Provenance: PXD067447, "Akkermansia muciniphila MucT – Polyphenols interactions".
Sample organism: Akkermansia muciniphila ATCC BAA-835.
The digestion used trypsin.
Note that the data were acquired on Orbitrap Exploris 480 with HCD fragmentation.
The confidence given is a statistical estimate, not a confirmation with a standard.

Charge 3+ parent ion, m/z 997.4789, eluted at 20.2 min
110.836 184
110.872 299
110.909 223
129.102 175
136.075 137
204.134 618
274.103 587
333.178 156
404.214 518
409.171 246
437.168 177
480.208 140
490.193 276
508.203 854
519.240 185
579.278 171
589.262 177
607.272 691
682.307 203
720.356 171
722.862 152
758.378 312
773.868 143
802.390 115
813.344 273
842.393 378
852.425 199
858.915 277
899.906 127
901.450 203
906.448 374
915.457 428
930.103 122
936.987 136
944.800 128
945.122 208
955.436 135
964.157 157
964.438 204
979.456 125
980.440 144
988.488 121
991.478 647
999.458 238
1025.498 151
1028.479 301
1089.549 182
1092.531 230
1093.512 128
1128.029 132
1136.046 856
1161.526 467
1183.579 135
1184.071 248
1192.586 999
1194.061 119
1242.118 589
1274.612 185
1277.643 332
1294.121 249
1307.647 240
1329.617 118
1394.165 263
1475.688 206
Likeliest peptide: TGDYAVISKKEDHASNLYGKMYDAEGK (very high)
PTMs: none | Monoisotopic mass: 2989.4128 Da | Mass error: +0.7 ppm | Matched intensity: 85% | Organism: Akkermansia muciniphila | Neutral mass: 2989.415 Da | Order not fixed by the main ion series: T1-D3, S15-N16, Y18-G19, G26-K27
Fragment matches: 204.13 is y2, 333.18 is y3, 404.21 is y4, 519.24 is y5, 682.31 is y6, 813.34 is y7, 1161.53 is y10, 1274.61 is y11, 1475.69 is y13, 773.87 is y14^2, 842.39 is y15^2, 899.91 is y16^2, 964.44 is y17^2, 1028.48 is y18^2, 1092.53 is y19^2, 1136.05 is y20^2, 1192.59 is y21^2, 1242.12 is y22^2, 1277.64 is y23^2, 274.10 is b3, 437.17 is b4, 508.20 is b5, 607.27 is b6, 720.36 is b7, 1307.65 is b12, 722.86 is b13^2, 758.38 is b14^2, 858.92 is b16^2, 915.46 is b17^2, 1025.50 is b19^2, 1089.55 is b20^2, 1294.12 is b23^2, 1329.62 is b24^2, 1394.17 is b25^2, 129.10 is y1-18, 980.44 is y9-18, 955.44 is y17-18^2, 1183.58 is y21-18^2, 1184.07 is y21-17^2, 490.19 is b5-18, 589.26 is b6-18, 906.45 is b17-18^2, 988.49 is b18-17^2, 409.17 is a4, 480.21 is a5, 579.28 is a6, 991.48 is precursor-18^3, 136.08 is imm. Y